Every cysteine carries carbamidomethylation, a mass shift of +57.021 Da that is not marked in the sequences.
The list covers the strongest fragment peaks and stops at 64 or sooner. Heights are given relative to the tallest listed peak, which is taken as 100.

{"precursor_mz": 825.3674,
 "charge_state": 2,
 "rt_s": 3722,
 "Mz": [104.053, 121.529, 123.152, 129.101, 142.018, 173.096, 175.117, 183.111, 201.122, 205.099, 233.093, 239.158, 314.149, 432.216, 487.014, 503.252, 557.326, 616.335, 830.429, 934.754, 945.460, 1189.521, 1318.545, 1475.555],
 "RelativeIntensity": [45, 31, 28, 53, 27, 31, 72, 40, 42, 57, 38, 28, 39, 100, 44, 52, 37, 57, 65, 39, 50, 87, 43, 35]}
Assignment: VTMEDEDDVLAAADR, 99%
PTMs: none | Formula: C66H108N18O29S | Theoretical neutral mass: 1648.7250 Da | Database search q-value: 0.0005 | Order not shown by the fragments: V1-T2, M3-E4, D5-E6, D8-V9, A12-D14
Interpreted peaks:
175.117 → y1 +R
432.216 → y4 +AAD
503.252 → y5 +A
616.335 → y6 +L
830.429 → y8 +DV
945.460 → y9 +D
1189.521 → y11 +DE
201.122 → b2 +VT
183.111 → b2-H2O
314.149 → b3-H2O
205.099 → internal TM-CO
233.093 → internal TM
104.053 → Imm-M

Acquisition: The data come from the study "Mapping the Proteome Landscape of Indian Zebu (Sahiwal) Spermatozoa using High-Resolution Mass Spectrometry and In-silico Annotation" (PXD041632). Species sampled: Bos taurus. Sperm peptides fractionated with Pierce high pH reversed-phase kit (30 fractions); nano-LC 1200 with 50 cm C18 column, 90 min gradient; Bruker maXis qTOF, positive ESI, data-dependent acquisition, top 6 CID. The proteins underwent trypsin digestion. Measured on maXis.